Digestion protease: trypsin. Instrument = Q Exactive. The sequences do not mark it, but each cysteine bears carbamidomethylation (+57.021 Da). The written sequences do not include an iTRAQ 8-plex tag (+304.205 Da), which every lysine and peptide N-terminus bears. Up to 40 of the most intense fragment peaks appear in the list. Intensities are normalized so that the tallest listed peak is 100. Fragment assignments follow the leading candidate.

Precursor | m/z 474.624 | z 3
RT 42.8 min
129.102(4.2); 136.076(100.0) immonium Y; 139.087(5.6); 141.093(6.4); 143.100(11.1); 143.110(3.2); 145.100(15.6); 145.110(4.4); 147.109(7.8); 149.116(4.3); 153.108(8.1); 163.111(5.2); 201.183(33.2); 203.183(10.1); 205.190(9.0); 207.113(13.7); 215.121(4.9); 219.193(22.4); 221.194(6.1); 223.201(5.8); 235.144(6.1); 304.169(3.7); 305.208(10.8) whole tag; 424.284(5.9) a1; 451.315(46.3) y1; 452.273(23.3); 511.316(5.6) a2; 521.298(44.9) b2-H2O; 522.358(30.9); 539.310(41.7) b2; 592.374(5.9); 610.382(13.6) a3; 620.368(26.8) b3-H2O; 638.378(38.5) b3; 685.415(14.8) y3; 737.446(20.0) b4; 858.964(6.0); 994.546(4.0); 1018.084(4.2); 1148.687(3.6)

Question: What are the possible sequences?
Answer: {"FSVVYAK": "high"}

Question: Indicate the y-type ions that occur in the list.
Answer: y1 and y3.

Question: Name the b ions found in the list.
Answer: b2, b3 and b4.